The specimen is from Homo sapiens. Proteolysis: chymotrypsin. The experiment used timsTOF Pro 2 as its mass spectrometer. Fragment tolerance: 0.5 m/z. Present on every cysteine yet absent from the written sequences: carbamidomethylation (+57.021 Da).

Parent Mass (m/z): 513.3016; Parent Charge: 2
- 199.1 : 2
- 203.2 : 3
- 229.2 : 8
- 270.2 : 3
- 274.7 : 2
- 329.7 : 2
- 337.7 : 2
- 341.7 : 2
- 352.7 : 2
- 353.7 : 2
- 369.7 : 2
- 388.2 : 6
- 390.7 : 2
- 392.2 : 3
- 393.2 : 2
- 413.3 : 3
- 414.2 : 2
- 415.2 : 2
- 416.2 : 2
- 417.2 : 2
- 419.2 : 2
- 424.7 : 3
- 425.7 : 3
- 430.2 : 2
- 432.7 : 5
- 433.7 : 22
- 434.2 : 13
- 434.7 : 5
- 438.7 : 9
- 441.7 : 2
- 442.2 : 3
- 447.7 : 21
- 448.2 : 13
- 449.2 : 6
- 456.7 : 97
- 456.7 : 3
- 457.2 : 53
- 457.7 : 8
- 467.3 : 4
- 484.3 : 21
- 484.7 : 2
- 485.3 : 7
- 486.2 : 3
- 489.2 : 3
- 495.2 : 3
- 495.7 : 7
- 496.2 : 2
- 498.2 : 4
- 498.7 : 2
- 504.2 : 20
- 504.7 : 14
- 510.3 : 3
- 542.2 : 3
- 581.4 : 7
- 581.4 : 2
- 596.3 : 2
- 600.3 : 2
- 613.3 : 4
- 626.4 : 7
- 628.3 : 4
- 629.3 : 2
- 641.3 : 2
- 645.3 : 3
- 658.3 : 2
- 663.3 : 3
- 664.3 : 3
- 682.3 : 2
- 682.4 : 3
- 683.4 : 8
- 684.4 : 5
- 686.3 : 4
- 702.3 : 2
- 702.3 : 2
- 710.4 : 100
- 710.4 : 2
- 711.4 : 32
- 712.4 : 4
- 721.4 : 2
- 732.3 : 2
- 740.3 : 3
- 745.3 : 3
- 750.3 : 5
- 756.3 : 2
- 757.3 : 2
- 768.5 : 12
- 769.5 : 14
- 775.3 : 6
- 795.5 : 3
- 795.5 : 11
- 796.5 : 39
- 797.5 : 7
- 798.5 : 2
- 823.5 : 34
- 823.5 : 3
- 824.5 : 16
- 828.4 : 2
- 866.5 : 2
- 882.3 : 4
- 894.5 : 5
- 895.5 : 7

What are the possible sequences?
1) RIVDPEIAL - firm, 99%

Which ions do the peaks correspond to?
203.2 = y2; 270.2 = b2; 447.7 = b8(2+); 467.3 = b4-NH3; 484.3 = b4; 504.2 = p-H2O(2+); 581.4 = b5; 710.4 = b6; 795.5 = a7; 823.5 = b7; 894.5 = b8

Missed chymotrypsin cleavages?
No missed cleavages.

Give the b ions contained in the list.
b2, b4, b5, b6, b7 and b8.